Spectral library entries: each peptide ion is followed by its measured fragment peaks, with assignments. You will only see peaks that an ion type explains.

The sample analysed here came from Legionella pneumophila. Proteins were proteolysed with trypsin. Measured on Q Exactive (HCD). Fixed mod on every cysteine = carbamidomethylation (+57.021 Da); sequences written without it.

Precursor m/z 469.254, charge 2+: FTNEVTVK
102.056	3	imm(E)
120.081	100	imm(F)
129.102	12	y1-H2O
130.086	8	y1-NH3
147.113	17	y1
173.129	4	int(VT-CO)
201.124	5	int(VT)
216.098	4	int(TN)
221.129	30	a2
231.113	3	b2-H2O
244.093	5	int(NE)
246.181	4	y2
249.123	9	b2
343.161	3	int(NEV)
345.141	2	int(TNE)
347.229	11	y3
444.209	3	int(TNEV)
446.298	7	y4
557.331	2	y5-H2O
575.341	6	y5
671.373	2	y6-H2O
672.355	1	y6-NH3
689.383	32	y6
772.423	2	y7-H2O
790.431	26	y7
Match probability: 0.99

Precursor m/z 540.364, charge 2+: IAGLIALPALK
129.066	2	int(AG)
129.102	19	y1-H2O
130.086	4	y1-NH3
143.118	14	int(GL-CO)
147.113	13	y1
157.134	71	a2
169.097	7	int(PA)
171.113	8	int(GL)
185.129	58	b2
199.181	6	int(LI-CO)
227.176	3	int(LI)
242.150	82	b3
260.197	9	y2
282.181	18	int(ALP)
284.197	9	int(GLI)
327.239	35	a4
353.218	9	int(ALPA)
355.234	30	b4
395.265	2	int(IALP)
428.287	100	y4
440.324	8	a5
468.319	6	b5
612.408	57	y6
725.492	53	y7
838.578	4	y8
895.598	43	y9
966.635	22	y10
Match probability: 0.99

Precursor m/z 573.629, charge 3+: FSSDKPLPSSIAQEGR
101.072	2	imm(Q)
120.081	100	imm(F)
157.097	3	int(PS-CO)
158.093	2	y1-NH3
167.082	1	int(PS-H2O)
173.129	10	int(SI-CO)
175.119	6	y1
183.149	5	int(PL-CO)
185.092	4	int(PS)
200.103	4	int(AQ)
201.123	6	int(SI)
207.113	29	a2
211.144	5	int(PL)
232.140	19	y2
235.108	19	b2
244.129	5	int(DK)
245.124	1	y4^2+
254.114	5	int(PSS-H2O)
272.124	2	int(PSS)
304.130	1	b3-H2O
339.239	4	int(KPL)
361.183	13	y3
428.215	1	b8-NH3^2+
437.167	3	b4
454.265	1	int(DKPL)
471.231	4	y4-H2O
472.216	5	y4-NH3
472.744	4	y9^2+
489.242	30	y4
514.758	2	b10-H2O^2+
543.252	2	y5-NH3
560.279	81	y5
565.263	4	b5
641.859	1	y12^2+
662.315	2	b6
673.364	17	y6
733.884	2	y14-H2O^2+
742.384	1	y7-H2O
742.889	4	y14^2+
747.403	1	a7
760.395	21	y7
775.398	17	b7
786.406	6	y15^2+
829.419	1	y8-H2O
847.427	20	y8
926.470	4	y9-H2O
941.473	2	b9-H2O
944.480	29	y9
1028.506	8	b10-H2O
1046.516	11	b10
1057.564	2	y10
1136.604	2	y11-H2O
1154.617	21	y11
1159.603	2	b11
Match probability: 0.99

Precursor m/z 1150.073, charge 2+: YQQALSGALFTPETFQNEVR
101.071	11	imm(Q)
120.081	7	imm(F)
136.076	32	imm(Y)
172.108	4	int(QA-CO)
175.119	11	y1
200.103	12	int(QA)
216.098	3	int(SGA)
242.150	4	int(GAL)
257.124	10	int(QQ)
274.187	11	y2
275.103	5	b2-NH3
292.129	47	b2
313.187	13	int(QAL)
328.161	7	int(QQA)
329.182	3	int(ALSG)
400.219	6	int(QALS)
403.161	6	b3-NH3
403.230	4	y3
420.188	30	b3
441.246	5	int(QQAL)
463.230	3	a4
473.215	3	b4-H2O
474.198	7	b4-NH3
491.225	33	b4
517.273	7	y4
576.314	6	a5
586.300	4	b5-H2O
587.279	3	b5-NH3
604.309	12	b5
645.332	8	y5
673.332	3	b6-H2O
691.342	6	b6
730.354	3	b7-H2O
748.364	4	b7
792.400	7	y6
801.389	9	b8-H2O
802.377	3	b8-NH3
819.400	18	b8
848.416	4	y15^2+
893.449	13	y7
914.472	4	b9-H2O
932.485	7	b9
1102.519	3	y9-NH3
1119.544	100	y9
1220.591	51	y10
1349.652	3	y11-H2O
1367.660	56	y11
1480.744	32	y12
1551.780	10	y13
1608.803	25	y14
1695.834	30	y15
1808.916	10	y16
1879.952	4	y17
Match probability: 0.99

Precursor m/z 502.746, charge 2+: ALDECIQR
101.071	14	imm(Q)
102.055	3	imm(E)
157.134	100	a2
175.119	32	y1
185.128	32	b2
286.151	6	y2-NH3
300.155	6	b3
303.178	11	y2
416.261	10	y3
576.293	23	y4
705.336	33	y5
820.362	99	y6
Match probability: 0.99

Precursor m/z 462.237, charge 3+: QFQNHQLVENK
101.071	54	a1
102.055	9	imm(E)
110.072	43	imm(H)
120.081	69	imm(F)
129.102	100	y1-H2O
130.086	24	y1-NH3
147.113	40	y1
185.165	6	int(LV-CO)
213.160	6	int(LV)
226.082	5	int(EN-H2O)
229.118	9	int(VE)
242.150	6	int(QL)
243.145	8	y2-H2O
244.093	6	int(EN)
244.129	20	y2-NH3
248.139	14	a2
252.109	18	int(NH)
258.124	10	b2-H2O
259.108	20	b2-NH3
261.156	78	y2
276.134	11	b2
319.146	7	b5-H2O^2+
356.703	5	y6-H2O^2+
372.188	37	y3-H2O
380.168	13	int(QNH)
383.175	42	b6-H2O^2+
386.182	5	b3-H2O
387.166	14	b3-NH3
390.198	32	y3
425.720	7	y7-NH3^2+
434.238	9	y7^2+
439.717	25	b7-H2O^2+
456.233	7	precursor-H2O^3+
456.568	8	precursor-H2O^3+ isotope
482.746	8	y8-NH3^2+
489.267	41	y4
491.259	13	y8^2+
493.252	6	int(NHQL)
500.226	16	b4-H2O
546.284	10	y9-H2O^2+
546.776	22	y9-NH3^2+
553.773	6	b9-H2O^2+
602.351	34	y5
628.823	7	y10^2+
637.284	20	b5-H2O
638.263	7	b5-NH3
655.294	11	b5
712.399	4	y6-H2O
713.382	13	y6-NH3
730.410	16	y6
766.327	16	b6-NH3
879.411	11	b7-NH3
Match probability: 0.99